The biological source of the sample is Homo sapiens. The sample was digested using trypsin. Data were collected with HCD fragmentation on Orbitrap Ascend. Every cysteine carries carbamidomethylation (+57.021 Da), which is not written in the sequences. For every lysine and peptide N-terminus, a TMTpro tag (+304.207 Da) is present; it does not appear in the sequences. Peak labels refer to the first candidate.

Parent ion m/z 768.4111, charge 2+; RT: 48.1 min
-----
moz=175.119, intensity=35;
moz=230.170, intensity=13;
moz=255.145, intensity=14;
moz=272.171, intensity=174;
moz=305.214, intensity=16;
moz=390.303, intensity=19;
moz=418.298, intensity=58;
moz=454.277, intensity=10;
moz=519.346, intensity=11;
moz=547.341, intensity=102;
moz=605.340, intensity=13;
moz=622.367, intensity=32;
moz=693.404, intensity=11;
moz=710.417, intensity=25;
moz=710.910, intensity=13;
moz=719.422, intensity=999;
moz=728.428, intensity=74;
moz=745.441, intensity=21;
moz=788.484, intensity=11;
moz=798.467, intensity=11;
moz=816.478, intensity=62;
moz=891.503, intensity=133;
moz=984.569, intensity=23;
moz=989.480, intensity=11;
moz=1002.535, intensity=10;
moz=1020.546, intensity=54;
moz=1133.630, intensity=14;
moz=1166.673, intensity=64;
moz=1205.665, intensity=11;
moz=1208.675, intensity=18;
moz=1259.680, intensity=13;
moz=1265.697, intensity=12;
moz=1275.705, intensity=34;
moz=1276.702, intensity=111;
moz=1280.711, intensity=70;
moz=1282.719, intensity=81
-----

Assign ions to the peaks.
y1 +R	175.119
y2 +P	272.171
y9	989.480
b1 +L	418.298
b2 +E	547.341
b4 +PT	745.441
b5 +A	816.478
b7 +PA	984.569
y2-17	255.145
y4-98	454.277
y6-98	622.367
y7-98	693.404
y9-98	891.503
y10-98	1020.546
b5-18	798.467
b9-98	1166.673
a1	390.303
a2	519.346
a5	788.484
precursor-98^2+	719.422
tag ion	305.214

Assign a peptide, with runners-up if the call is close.
LEPTAPALS(ph)PR
Reliability: 0.99

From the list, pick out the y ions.
y1, y2 and y9.

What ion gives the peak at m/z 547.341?
m/z 547.341 corresponds to b2, i.e. the first 2 residues (LE), charge 1+.